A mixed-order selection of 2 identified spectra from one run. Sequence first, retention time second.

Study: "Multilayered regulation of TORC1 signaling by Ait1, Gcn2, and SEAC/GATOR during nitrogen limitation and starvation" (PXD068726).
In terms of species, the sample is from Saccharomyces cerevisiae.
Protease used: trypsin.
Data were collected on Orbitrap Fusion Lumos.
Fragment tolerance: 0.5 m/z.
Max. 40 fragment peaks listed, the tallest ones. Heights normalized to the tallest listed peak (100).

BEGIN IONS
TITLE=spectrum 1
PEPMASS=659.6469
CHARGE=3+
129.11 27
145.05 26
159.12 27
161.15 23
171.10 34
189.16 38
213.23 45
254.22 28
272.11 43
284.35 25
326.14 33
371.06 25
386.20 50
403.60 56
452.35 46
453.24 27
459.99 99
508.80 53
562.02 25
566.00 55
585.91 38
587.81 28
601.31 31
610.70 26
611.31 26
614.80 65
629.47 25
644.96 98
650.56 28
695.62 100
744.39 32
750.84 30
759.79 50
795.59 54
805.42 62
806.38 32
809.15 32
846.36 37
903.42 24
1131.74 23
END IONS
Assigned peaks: 145.05 y2^2 +NR | 386.20 y3 +P | 903.42 y7 | 452.35 y7^2 | 508.80 y8^2 +I | 1131.74 y9 +D | 614.80 y10^2 +P | 650.56 y11^2 +A | 744.39 y13^2 +TS | 809.15 y14^2 +E | 189.16 b2 +TS | 846.36 b9 | 611.31 y5-H3PO4 | 805.42 y7-H3PO4 | 459.99 y8-H3PO4^2 | 601.31 y11-H3PO4^2 | 644.96 y12-H3PO4^2 | 695.62 y13-H3PO4^2 | 171.10 b2-H2O | 161.15 a2 | 272.11 b3-H2O or y2-NH3 | 566.00 y10-H3PO4^2 or y9^2
Suggested sequence: TSTAETSAPDIPPRS[Phospho]PNR
Confidence in the match: high
Elution time: 69.5 minutes

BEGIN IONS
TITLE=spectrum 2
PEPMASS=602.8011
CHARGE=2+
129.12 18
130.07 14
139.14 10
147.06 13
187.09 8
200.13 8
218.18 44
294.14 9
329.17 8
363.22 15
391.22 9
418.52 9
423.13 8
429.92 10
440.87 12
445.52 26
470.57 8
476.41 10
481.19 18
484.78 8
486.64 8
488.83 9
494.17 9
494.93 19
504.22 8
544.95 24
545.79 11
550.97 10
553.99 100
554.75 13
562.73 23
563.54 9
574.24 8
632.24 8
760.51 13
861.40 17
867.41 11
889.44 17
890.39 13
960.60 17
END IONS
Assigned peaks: 147.06 y1 +K | 218.18 y2 +A | 294.14 b2 +RH | 429.92 b7^2 | 200.13 y2-H2O | 329.17 y3-H2O | 363.22 b3-H3PO4 | 476.41 b4-H3PO4 | 760.51 b7-H3PO4 | 889.44 b8-H3PO4 | 445.52 b8-H3PO4^2 | 960.60 b9-H3PO4 | 129.12 a1 or y1-H2O | 574.24 b4 or y5 | 553.99 p-H3PO4^2
Suggested sequence: RHS[Phospho]LGLNEAK
Confidence in the match: high
Elution time: 46.9 minutes